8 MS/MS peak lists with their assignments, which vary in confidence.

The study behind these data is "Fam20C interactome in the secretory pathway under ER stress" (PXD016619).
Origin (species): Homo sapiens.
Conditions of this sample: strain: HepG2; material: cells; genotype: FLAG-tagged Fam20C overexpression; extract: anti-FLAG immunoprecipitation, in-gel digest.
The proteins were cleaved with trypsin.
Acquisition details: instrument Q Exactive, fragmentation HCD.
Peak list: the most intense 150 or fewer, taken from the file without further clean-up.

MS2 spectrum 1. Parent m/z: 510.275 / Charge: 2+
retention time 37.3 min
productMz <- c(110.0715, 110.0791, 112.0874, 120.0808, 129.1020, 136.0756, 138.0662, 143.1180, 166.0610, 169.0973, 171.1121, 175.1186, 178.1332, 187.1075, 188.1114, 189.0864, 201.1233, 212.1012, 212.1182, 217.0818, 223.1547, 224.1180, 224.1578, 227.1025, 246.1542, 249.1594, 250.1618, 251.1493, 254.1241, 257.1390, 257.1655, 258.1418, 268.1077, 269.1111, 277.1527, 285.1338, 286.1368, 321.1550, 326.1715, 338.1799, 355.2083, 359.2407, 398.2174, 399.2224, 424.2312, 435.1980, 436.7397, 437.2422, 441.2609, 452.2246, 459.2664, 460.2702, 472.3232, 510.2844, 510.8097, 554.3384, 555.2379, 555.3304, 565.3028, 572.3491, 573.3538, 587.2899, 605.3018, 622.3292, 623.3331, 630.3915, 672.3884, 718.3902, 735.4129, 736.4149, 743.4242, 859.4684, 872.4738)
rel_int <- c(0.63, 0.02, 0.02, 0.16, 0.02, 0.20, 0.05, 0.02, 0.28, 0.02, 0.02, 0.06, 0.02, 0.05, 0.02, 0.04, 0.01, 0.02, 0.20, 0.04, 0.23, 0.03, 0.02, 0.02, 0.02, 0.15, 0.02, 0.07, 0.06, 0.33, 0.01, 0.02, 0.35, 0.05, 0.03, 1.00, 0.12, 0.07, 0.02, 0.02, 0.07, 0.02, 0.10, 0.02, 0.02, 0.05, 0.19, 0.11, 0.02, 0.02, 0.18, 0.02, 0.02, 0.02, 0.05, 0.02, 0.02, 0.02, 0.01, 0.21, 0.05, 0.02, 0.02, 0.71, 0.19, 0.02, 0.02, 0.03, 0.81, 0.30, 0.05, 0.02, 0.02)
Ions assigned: immonium H (110.0715), immonium R-NH3 (112.0874), immonium F (120.0808), immonium Y (136.0756), internal IG-CO (143.1180), internal IG (171.1121), internal HI-CO (223.1547), internal HI-CO isotope (224.1578), internal HI (251.1493), a2 (257.1390), a2 isotope (258.1418), b2 (285.1338), b2 isotope (286.1368), y2-NH3 (321.1550), y2 (338.1799), b3 (398.2174), b3 isotope (399.2224), y3-NH3 (435.1980), y7²⁺ (436.7397), y7²⁺ isotope (437.2422), y3 (452.2246), y4 (565.3028), y5-NH3 (605.3018), y5 (622.3292), y5 isotope (623.3331), y6-NH3 (718.3902), y6 (735.4129), y6 isotope (736.4149), y7 (872.4738)
Assignment: FHIGINRY
Est. probability: 99%
Monoisotopic mass: 1018.5348 Da
Explained intensity: 69%
Species: Homo sapiens
Specificity: one end was not made by the enzyme

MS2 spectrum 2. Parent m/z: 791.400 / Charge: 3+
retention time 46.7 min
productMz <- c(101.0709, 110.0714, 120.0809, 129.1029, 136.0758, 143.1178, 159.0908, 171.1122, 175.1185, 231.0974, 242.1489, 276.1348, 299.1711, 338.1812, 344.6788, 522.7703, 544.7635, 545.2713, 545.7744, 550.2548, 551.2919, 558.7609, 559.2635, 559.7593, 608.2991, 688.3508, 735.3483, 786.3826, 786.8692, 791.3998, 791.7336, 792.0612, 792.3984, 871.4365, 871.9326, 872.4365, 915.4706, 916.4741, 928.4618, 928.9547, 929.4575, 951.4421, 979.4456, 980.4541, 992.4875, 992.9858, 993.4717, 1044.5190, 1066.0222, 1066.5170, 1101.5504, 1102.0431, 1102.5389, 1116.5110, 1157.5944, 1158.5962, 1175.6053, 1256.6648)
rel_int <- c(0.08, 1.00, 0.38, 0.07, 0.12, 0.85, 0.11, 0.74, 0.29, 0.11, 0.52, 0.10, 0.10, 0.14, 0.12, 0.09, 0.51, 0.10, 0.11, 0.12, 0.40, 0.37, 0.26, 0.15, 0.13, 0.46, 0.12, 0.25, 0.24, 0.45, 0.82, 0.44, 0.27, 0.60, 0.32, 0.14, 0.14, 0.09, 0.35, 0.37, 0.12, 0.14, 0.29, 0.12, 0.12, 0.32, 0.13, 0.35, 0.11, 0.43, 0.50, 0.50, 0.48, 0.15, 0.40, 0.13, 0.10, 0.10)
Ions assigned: none made
Assignment: not identified

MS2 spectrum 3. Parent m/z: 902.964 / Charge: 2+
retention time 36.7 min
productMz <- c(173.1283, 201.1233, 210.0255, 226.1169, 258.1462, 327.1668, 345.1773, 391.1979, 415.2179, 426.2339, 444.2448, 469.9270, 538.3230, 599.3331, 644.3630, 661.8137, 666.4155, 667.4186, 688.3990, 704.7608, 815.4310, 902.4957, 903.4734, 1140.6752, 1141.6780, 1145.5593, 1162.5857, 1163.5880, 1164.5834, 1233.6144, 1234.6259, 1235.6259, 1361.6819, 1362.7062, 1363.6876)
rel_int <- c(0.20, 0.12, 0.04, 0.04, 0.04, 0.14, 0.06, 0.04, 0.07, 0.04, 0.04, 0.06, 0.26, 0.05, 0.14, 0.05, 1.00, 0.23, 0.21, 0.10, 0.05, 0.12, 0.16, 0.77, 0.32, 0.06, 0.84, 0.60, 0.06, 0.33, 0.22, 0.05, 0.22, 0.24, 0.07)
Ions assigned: a2 (173.1283), b2 (201.1233), b3 (258.1462), b4-H2O (327.1668), b4 (345.1773), b5-H2O (426.2339), b5 (444.2448), y9 (815.4310), y12-NH3 (1145.5593), y12 (1162.5857), y12 isotope (1163.5880), y12 2nd isotope (1164.5834), y13 (1233.6144), y13 isotope (1234.6259), y13 2nd isotope (1235.6259), y14 (1361.6819)
Assignment: SLGSVQAPSYGARPVSSAA
Est. probability: 90%
Monoisotopic mass: 1803.9115 Da
Explained intensity: 44%
Species: Homo sapiens
Specificity: one end was not made by the enzyme

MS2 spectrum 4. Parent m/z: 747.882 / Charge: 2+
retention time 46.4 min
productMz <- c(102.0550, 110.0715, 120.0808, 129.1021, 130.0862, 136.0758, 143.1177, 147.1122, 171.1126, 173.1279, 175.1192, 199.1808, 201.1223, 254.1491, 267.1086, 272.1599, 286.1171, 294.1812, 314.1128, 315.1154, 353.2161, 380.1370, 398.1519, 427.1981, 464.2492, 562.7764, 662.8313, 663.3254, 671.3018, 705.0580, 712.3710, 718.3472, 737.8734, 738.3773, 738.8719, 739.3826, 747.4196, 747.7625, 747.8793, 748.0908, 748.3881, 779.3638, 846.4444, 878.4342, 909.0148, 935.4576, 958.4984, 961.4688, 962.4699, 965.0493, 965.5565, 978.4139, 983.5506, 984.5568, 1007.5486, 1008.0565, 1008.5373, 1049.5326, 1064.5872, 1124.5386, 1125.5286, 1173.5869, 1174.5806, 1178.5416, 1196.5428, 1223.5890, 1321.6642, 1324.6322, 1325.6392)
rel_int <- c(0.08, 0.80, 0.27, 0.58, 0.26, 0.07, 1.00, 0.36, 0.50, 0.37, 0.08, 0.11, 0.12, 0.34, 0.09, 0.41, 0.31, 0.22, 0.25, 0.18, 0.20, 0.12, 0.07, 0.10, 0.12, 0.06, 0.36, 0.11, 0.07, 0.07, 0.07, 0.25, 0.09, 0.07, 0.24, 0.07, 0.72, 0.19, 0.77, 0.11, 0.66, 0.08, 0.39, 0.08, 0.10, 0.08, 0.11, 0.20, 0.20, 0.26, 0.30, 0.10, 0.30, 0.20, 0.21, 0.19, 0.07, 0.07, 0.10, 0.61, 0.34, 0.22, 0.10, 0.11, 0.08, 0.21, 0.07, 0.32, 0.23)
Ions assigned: immonium F (120.0808), y1-H2O (129.1021), y1-NH3 (130.0862), immonium Y (136.0758), a2 (143.1177), y1 (147.1122), b2 (171.1126), internal VT-CO (173.1279), internal VT (201.1223), b3-H2O (254.1491), b3 (272.1599), y2 (294.1812), b4-H2O (353.2161), y9²⁺ (562.7764), y11²⁺ (662.8313), b6 (671.3018), y12²⁺ (712.3710), parent-H2O²⁺ (738.8719), parent²⁺ (747.8793), b8-H2O (878.4342), y8 (961.4688), y8 isotope (962.4699), y9 (1124.5386), y10 (1223.5890)
Assignment: AVTVYDKPASFFK with a sodium ion in place of a proton (+21.982 Da) (unlocalised)
Est. probability: 90%

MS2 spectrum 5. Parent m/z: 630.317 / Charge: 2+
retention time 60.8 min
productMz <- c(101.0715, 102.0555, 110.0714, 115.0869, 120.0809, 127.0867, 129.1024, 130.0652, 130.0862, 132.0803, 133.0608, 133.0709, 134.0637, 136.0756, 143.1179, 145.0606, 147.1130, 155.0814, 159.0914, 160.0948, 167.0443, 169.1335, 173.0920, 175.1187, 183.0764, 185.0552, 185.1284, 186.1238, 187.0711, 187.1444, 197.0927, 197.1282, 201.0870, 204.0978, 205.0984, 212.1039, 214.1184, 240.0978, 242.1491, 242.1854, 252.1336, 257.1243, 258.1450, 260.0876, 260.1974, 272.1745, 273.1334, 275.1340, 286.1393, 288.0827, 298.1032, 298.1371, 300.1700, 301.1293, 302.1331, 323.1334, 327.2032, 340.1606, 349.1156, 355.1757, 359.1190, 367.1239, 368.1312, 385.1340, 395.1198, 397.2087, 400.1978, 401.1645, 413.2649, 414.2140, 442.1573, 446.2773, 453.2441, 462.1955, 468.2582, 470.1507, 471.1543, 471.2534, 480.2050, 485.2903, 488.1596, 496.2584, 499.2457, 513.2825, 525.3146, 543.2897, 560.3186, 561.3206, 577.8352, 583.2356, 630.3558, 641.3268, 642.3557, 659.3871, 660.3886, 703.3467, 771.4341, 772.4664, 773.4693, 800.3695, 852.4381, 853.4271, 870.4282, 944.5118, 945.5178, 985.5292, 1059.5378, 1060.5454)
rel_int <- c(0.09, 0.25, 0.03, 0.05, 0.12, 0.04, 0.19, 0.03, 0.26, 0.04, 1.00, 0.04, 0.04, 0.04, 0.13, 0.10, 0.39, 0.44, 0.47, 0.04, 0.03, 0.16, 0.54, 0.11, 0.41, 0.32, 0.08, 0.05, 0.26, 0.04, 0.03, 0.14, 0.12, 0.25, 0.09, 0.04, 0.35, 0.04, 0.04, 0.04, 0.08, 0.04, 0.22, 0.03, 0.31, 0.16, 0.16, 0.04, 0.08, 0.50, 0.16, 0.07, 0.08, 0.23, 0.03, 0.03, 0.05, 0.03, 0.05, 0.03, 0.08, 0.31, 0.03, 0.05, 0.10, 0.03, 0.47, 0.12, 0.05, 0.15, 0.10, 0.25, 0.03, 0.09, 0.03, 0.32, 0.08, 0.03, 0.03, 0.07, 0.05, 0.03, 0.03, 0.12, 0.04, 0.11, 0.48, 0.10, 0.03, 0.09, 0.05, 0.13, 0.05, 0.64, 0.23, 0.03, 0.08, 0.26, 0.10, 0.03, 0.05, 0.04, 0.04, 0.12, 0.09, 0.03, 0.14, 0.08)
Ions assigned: a1 (102.0555), y1-H2O (129.1024), y1-NH3 (130.0862), y1 (147.1130), immonium W (159.0914), immonium W isotope (160.0948), a2 (173.0920), b2-H2O (183.0764), b2 (201.0870), y2-H2O (242.1854), y2 (260.1974), b3-H2O (298.1032), internal IVN (327.2032), internal ADD[+57.0215] (359.1190), internal VNW (400.1978), internal DD[+57.0215]I (401.1645), internal NWL (414.2140), y3 (446.2773), b4-H2O (470.1507), b4-H2O isotope (471.1543), b4 (488.1596), internal IVNW (513.2825), y4-NH3 (543.2897), y4 (560.3186), y4 isotope (561.3206), b5-H2O (583.2356), y5-NH3 (642.3557), y5 (659.3871), y5 isotope (660.3886), y6 (772.4664), y6 isotope (773.4693), y7 (944.5118), y7 isotope (945.5178), y8 (1059.5378), y8 isotope (1060.5454)
Assignment: EADD[+57.0215]IVNWLK
Est. probability: 75%
Also possible: other (prob. 25%)

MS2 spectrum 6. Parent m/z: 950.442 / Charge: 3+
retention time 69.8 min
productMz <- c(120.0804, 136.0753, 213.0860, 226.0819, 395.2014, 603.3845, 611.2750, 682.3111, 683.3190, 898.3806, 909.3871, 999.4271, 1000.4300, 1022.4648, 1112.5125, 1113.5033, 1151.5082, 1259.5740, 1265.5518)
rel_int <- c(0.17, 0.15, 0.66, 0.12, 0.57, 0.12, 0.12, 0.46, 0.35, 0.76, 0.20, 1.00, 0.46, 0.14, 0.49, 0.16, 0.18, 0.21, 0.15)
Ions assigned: immonium F (120.0804), immonium Y (136.0753), internal PD (213.0860), y3 (395.2014), y5 (611.2750), y6 (682.3111), y6 isotope (683.3190), y8 (898.3806), b7 (909.3871), y9 (999.4271), y9 isotope (1000.4300), b8 (1022.4648), y10 (1112.5125), b9 (1151.5082), y11 (1259.5740), b10 (1265.5518)
Assignment: KLS[+79.9663]EEEILENPDLFLTSEATDYGR
Est. probability: 80%
Also possible: other (prob. 20%)

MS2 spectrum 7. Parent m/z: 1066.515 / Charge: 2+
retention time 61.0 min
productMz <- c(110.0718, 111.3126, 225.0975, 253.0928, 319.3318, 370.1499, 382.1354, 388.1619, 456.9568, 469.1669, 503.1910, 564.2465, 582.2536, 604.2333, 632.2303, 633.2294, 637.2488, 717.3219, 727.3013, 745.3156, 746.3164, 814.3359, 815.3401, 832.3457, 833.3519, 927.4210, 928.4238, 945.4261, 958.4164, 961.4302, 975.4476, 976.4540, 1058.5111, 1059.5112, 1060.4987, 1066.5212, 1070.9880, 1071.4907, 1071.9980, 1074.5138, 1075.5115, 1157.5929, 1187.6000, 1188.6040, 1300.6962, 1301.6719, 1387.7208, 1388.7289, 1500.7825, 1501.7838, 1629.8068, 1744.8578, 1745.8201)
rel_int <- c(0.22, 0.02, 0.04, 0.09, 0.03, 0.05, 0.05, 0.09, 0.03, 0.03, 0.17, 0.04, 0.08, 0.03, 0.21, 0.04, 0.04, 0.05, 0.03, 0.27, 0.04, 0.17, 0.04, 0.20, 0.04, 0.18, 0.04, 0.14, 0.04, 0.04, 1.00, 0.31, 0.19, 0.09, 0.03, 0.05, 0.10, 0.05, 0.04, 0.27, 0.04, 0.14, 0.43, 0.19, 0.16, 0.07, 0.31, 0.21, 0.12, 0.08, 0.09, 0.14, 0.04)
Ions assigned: immonium H (110.0718), internal SH (225.0975), internal HD (253.0928), b3-H2O (370.1499), internal HDE (382.1354), b3 (388.1619), internal SHDE (469.1669), b4 (503.1910), a5 (604.2333), b5 (632.2303), b5 isotope (633.2294), y4 (637.2488), a6 (717.3219), b6-H2O (727.3013), b6 (745.3156), b6 isotope (746.3164), b7-H2O (814.3359), b7-H2O isotope (815.3401), b7 (832.3457), b7 isotope (833.3519), b8-H2O (927.4210), b8-H2O isotope (928.4238), b8 (945.4261), y7-NH3 (958.4164), y7 (975.4476), y7 isotope (976.4540), b9 (1058.5111), b9 isotope (1059.5112), parent²⁺ (1066.5212), y8 (1074.5138), y8 isotope (1075.5115), b10 (1157.5929), y9 (1187.6000), y9 isotope (1188.6040), y10 (1300.6962), y11 (1387.7208), y11 isotope (1388.7289), y12 (1500.7825), y12 isotope (1501.7838), y14 (1744.8578)
Assignment: YSHDELSILVPLQQC[+57.0215]C[+57.0215]R[+14.0157]
Est. probability: 85%
Also possible: other (prob. 15%)
Monoisotopic mass: 2131.0190 Da
Explained intensity: 90%
Species: Homo sapiens

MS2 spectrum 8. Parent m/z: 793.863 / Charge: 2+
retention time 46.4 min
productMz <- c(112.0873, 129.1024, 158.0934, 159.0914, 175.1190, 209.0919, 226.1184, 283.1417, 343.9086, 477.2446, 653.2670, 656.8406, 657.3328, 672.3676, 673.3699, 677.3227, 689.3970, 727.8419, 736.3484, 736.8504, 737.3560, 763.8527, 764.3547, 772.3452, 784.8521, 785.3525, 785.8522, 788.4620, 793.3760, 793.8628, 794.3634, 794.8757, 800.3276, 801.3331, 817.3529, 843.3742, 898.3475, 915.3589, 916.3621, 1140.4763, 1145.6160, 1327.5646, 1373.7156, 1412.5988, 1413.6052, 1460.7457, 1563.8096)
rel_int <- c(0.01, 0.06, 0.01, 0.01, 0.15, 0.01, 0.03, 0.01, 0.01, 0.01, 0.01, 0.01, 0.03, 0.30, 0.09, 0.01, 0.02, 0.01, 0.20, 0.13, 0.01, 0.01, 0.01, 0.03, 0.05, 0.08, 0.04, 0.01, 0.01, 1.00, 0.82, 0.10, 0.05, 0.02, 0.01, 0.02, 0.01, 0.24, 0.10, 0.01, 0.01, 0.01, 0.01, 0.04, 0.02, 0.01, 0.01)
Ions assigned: none made
Assignment: unassigned